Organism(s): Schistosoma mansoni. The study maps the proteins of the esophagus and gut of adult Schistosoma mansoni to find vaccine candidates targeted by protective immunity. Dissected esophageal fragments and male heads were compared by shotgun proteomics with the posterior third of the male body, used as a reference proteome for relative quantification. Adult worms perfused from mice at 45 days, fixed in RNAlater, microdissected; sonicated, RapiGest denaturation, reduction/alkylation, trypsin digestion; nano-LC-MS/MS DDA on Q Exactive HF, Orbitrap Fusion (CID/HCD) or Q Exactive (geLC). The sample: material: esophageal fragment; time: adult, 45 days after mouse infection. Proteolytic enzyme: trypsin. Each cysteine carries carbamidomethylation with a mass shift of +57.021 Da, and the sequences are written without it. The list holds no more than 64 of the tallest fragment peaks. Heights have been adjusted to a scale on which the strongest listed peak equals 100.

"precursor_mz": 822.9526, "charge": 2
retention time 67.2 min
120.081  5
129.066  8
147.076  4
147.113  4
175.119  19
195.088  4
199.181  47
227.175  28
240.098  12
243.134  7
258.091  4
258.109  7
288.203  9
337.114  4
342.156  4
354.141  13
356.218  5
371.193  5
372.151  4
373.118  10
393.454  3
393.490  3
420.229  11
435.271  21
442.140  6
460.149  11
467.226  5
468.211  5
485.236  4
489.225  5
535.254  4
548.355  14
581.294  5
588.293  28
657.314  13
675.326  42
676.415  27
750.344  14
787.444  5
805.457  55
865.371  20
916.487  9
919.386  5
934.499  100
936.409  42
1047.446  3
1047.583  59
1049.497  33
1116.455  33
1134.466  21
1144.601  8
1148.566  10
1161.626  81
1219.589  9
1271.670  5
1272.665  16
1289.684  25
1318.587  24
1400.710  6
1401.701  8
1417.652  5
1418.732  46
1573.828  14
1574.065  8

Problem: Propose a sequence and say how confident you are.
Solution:
#1 LLEQNLEEQLFLR (confidence 0.99)

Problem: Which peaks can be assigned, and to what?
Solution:
Imm-F 120.081
y1 175.119
a2 199.181
b2 227.175
int. EQ-H2O 240.098
int. LE 243.134
int. EQ 258.109
y2 288.203
int. EQN-H2O 354.141
b3 356.218
int. LEQ 371.193
int. EQN 372.151
y3 435.271
int. LEQN 485.236
y4 548.355
b5-NH3 581.294
y5 676.415
y6-H2O 787.444
y6 805.457
y7-H2O 916.487
y7 934.499
y8 1047.583
y9-NH3 1144.601
y9 1161.626
y10-H2O 1271.670
y10-NH3 1272.665
y10 1289.684
y11-H2O 1400.710
y11-NH3 1401.701
y11 1418.732
Further peaks fit a co-eluting peptide: HGFFVSPCDSLAVIADNTDCIK (3+), giving y1 147.113, b2 195.088, b3 342.156, y3 420.229, b4 489.225, y4 535.254, b5 588.293, b6 675.326, y6 750.344, y7 865.371, y8 936.409, y9 1049.497, b10 1134.466, y10 1148.566, b12 1318.587, b13 1417.652